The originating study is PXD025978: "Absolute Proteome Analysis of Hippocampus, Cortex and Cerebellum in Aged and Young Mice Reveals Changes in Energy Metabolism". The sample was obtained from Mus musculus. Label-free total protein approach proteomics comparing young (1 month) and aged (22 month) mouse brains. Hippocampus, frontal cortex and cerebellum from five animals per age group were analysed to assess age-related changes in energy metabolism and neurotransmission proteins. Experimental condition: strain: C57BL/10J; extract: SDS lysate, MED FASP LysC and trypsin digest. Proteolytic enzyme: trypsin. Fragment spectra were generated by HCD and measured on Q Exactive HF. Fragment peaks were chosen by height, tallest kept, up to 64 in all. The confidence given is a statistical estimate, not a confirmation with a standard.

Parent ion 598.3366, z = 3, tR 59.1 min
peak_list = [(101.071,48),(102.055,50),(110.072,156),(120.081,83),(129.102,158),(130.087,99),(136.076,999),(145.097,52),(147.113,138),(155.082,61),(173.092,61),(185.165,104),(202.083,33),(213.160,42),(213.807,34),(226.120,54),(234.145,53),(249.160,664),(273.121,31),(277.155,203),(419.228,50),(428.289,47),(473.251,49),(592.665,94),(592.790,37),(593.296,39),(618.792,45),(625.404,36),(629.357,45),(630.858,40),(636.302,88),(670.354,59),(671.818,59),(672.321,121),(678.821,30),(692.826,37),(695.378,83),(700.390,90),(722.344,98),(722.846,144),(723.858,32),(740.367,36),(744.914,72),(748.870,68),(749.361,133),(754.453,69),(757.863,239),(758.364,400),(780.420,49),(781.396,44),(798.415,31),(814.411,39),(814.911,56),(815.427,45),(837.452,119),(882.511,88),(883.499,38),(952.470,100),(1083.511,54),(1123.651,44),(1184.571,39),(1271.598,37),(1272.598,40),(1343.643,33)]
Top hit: IRLLEEQLQHEVASK - 0.99
Calculated mass: 1791.9843 Da; Error: +2.0 ppm; Share of listed intensity explained: 22%; Backbone bonds with an ion: 10 of 14; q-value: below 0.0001; Protein match: Kinectin (Ktn1, Q61595); Taxon: Mus musculus; Neutral mass: 1791.988 Da; Stretches of unproven order: I1-E5
Interpreted peaks: 101.071: Q immonium; 102.055: E immonium; 110.072: H immonium; 129.102: y1-18; 130.087: y1-17; 147.113: y1; 234.145: y2; 592.665: parent-17(3+); 625.404: b5; 630.858: b10(2+); 670.354: y6; 695.378: b11(2+); 744.914: b12(2+); 754.453: b6; 781.396: y7-17; 798.415: y7; 815.427: b14-17(2+); 882.511: b7; 1123.651: b9